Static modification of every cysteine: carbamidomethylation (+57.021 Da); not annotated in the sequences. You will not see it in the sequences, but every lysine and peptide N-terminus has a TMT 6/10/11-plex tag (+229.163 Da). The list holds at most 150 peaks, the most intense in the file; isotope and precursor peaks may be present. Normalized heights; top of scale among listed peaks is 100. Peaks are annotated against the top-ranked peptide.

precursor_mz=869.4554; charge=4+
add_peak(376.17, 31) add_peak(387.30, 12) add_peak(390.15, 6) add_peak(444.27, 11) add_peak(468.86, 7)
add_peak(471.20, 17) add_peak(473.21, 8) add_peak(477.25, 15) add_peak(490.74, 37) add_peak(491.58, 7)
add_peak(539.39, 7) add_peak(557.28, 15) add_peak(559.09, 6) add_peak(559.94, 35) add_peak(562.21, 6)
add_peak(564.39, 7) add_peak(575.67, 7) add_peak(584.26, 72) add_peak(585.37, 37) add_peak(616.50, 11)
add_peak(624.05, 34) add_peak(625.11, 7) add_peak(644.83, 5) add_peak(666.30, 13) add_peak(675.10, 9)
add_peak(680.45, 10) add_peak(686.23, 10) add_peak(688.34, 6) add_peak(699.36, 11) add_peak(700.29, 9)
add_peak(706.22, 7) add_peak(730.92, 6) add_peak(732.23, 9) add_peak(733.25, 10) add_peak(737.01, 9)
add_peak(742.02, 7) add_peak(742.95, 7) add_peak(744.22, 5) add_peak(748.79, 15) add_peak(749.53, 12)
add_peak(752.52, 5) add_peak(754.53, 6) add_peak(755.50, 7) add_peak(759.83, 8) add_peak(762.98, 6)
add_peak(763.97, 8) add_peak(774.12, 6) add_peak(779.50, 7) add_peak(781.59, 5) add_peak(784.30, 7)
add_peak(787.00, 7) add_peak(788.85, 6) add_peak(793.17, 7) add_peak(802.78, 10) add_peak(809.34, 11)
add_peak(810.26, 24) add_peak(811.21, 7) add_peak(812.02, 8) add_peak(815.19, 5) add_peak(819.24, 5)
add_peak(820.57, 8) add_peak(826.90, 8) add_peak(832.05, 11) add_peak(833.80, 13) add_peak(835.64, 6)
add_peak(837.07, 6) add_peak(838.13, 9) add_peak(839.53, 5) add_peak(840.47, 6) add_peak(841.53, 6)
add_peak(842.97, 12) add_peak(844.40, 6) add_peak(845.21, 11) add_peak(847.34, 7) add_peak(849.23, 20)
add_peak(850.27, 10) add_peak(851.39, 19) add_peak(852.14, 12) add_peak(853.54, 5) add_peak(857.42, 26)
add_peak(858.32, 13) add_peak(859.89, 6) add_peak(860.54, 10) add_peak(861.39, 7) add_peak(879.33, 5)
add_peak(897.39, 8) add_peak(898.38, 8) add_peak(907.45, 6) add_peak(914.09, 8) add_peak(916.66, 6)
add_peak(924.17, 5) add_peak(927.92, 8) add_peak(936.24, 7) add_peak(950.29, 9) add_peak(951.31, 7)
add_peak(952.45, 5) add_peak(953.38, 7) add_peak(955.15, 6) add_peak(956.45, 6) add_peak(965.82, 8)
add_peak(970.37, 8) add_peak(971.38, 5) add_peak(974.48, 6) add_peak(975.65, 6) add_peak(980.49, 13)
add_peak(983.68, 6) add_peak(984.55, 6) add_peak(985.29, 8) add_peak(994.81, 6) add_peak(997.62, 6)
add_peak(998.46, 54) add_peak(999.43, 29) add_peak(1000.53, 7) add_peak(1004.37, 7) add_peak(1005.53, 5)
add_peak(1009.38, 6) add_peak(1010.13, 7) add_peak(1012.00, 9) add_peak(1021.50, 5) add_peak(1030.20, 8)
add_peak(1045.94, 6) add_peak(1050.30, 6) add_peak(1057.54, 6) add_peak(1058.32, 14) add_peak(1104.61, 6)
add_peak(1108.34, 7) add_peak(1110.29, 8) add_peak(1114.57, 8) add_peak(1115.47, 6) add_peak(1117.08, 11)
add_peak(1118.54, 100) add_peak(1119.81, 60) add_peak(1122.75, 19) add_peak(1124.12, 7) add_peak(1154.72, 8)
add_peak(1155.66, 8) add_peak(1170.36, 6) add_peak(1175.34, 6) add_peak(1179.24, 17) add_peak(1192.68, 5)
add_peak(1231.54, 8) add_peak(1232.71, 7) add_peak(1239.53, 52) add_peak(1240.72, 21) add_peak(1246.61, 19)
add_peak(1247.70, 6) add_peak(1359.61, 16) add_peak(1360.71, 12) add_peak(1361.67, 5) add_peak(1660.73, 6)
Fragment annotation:
- y3, 387.30
- y4, 444.27
- b2, 471.20
- y5, 557.28
- y10++, 559.94
- b3, 584.26
- b3 isotope, 585.37
- y11++, 616.50
- y6, 686.23
- b6, 897.39
- y8, 950.29
- b7-H2O, 980.49
- b7, 998.46
- b7 isotope, 999.43
- y9, 1021.50
- y10, 1118.54
- b18++, 1122.75
- b19++, 1179.24
- y11, 1231.54
- y11 isotope, 1232.71
- y22++, 1239.53
Proposed sequence: QLLPESTPAGNQEMELFELPATYEIGIVR
How sure: 0.99
Mods: only the fixed ones
Elemental formula: C153[13C]4H249N36[15N]O49S
Theoretical neutral mass: 3473.7955 Da
Precursor error: -0.9 ppm
Share of listed intensity explained: 31%
Source protein: Polyamine-transporting ATPase 13A3 (ATP13A3, Q9H7F0)
Location: 596-624
Organism: Homo sapiens
Measured neutral mass: 3473.792 Da
Order not shown by the fragments: Q1-L2, P4-S6, P8-E18, T22-Y23, I27-R29

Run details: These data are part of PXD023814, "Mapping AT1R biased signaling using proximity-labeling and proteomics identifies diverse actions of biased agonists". Organism of origin: Homo sapiens. The sample: material: cells (streptavidin-enriched proximity-labeled proteins); genotype: doxycycline-inducible AT1R-APEX overexpression; extract: biotin-streptavidin enrichment; method: TMT multiplexed labeling, Orbitrap. The proteins had been digested by trypsin. Fragmented by CID. MS2 resolution: low (0.5 m/z tolerance).